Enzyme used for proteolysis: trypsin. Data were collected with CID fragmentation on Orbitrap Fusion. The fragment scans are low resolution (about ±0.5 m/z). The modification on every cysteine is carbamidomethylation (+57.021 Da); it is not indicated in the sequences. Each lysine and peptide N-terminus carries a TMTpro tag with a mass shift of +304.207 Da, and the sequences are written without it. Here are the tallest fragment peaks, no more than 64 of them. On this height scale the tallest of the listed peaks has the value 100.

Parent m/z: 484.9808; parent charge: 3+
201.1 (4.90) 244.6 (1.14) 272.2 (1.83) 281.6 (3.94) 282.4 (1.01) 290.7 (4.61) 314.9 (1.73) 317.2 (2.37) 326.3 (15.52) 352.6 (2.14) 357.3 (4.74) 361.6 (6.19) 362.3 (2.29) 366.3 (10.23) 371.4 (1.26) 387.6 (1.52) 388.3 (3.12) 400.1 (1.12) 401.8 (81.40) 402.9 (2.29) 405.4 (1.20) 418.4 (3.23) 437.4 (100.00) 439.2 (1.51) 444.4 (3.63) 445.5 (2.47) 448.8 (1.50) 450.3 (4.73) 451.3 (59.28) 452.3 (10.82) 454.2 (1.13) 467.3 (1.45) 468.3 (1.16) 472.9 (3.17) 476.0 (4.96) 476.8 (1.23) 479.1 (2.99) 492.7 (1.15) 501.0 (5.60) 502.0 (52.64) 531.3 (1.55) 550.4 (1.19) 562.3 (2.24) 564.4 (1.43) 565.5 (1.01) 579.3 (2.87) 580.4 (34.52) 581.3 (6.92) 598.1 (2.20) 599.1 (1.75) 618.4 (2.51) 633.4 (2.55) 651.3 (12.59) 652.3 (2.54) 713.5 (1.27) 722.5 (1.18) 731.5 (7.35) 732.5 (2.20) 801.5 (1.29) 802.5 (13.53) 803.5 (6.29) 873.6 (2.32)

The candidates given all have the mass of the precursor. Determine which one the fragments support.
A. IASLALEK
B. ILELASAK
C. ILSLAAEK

C, peptide ILSLAAEK. b and y ion matches: 6 for A, 3 for B and 13 for C.

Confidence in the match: 99%
What each peak is: 290.7: y2++, 326.3: y3++, 357.3: b4-H2O++, 361.6: y4++, 366.3: b4++, 401.8: b5++, 437.4: b6++, 451.3: y1+, 452.3: y1+ isotope, 502.0: b7++, 562.3: y2-H2O+, 580.4: y2+, 581.3: y2+ isotope, 618.4: b3+, 633.4: y3-H2O+, 651.3: y3+, 652.3: y3+ isotope, 731.5: b4+, 732.5: b4+ isotope, 802.5: b5+, 803.5: b5+ isotope, 873.6: b6+